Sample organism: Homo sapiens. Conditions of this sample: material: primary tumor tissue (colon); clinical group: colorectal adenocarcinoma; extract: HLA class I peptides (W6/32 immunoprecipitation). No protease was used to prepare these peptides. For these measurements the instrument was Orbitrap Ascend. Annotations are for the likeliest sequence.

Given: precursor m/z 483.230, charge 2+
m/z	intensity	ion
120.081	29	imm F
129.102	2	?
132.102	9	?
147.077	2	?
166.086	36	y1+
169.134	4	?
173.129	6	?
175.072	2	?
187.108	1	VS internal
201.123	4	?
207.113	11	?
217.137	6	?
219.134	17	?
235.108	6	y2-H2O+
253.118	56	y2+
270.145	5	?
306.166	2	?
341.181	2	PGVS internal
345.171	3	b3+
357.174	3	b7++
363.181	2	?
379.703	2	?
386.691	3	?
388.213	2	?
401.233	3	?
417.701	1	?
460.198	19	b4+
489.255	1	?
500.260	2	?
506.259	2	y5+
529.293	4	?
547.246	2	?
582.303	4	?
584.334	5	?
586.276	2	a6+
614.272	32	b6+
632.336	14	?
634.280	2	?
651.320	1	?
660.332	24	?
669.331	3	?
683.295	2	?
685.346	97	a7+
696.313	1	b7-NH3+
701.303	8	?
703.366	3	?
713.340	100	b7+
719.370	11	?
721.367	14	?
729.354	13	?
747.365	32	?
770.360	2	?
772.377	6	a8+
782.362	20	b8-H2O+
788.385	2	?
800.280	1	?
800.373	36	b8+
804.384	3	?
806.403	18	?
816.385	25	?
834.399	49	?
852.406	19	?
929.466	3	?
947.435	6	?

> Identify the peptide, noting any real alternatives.
MGRDPGVSF
Probability correct: 0.99
Likely also present: IMRAGMSSL (2+, m/z 483.25): y1+ = 132.102 | y2+ = 219.134 | y3+ = 306.166 | b3+ = 401.233 | b5+ = 529.293 | b6+ = 660.332 | y7+ = 721.367 | b7+ = 747.365 | b8+ = 834.399 | y8+ = 852.406